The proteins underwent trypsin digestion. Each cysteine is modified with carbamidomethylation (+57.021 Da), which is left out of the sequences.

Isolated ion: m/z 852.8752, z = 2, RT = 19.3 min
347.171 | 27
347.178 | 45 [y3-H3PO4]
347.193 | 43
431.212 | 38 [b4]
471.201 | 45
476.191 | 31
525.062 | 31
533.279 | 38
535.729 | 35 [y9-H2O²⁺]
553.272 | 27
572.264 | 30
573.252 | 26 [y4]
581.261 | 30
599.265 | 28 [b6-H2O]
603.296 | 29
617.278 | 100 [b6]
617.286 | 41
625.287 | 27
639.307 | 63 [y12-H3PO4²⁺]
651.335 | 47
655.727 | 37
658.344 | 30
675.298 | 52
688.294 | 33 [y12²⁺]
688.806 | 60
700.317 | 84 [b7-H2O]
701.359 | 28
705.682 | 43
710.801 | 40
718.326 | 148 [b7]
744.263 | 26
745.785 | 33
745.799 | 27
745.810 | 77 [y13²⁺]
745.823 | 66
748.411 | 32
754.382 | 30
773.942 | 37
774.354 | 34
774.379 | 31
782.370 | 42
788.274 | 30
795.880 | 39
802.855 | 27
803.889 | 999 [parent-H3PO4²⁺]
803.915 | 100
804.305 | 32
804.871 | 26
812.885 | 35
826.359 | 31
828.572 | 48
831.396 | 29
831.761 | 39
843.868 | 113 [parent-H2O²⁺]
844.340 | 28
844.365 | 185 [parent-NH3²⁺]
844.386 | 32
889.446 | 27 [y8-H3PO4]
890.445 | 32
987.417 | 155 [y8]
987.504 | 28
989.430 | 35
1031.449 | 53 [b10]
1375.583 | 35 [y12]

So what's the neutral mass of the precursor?
From (m/z − 1.00728) × 2 we get 1703.736 Da.

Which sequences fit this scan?
TLDTGETPSETKMS[+79.9663]K
P(correct): 0.95

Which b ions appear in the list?
b4, b6, b7 and b10.

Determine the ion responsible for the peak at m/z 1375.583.
The peak at m/z 1375.583 is y12: the last 12 residues (TGETPSETKMSK), charge 1+.

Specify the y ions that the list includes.
y4, y8, y12 and y13.

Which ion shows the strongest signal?
It is parent-H3PO4²⁺ at m/z 803.889: the whole peptide after loss of phosphoric acid.